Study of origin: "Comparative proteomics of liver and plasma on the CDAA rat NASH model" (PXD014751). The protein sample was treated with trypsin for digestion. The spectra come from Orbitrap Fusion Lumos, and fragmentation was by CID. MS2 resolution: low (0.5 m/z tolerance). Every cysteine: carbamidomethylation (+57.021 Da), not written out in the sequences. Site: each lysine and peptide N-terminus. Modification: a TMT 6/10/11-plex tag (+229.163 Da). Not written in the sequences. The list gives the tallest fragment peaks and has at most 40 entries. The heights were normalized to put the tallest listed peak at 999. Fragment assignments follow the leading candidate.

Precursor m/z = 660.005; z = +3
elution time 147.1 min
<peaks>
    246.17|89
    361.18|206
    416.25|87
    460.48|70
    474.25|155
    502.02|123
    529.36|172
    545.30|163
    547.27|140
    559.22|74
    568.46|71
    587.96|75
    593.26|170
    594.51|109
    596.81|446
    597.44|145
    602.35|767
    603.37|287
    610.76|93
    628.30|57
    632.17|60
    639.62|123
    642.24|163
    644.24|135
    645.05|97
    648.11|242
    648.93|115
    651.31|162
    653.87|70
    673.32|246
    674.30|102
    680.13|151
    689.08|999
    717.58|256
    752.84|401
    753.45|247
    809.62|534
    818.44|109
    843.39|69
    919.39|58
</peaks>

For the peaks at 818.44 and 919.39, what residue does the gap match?
That is a gap of 100.95, so it matches threonine (T) (residue mass 101.05).

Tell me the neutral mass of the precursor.
(m/z − 1.00728) × 3 = 1976.993 Da.

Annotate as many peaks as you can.
b(11)^2 at 689.08, y(6) at 602.35, b(14)^2 at 809.62, b(9)^2 at 596.81, b(13)^2 at 752.84, y(6) M+1 at 603.37, b(12)^2 at 717.58, y(7) at 673.32, y(3) at 361.18, b(3) at 593.26, y(5) at 545.30, y(4) at 474.25, b(5) at 818.44, y(7) M+1 at 674.30, y(2) at 246.17, b(9)-18^2 at 587.96, b(8)-18^2 at 559.22, b(8)^2 at 568.46, b(6)^2 at 460.48, y(9) at 843.39, b(6) at 919.39

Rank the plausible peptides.
YEAPQTTDGLAGALDAR
P(correct): 99%
Other candidates: -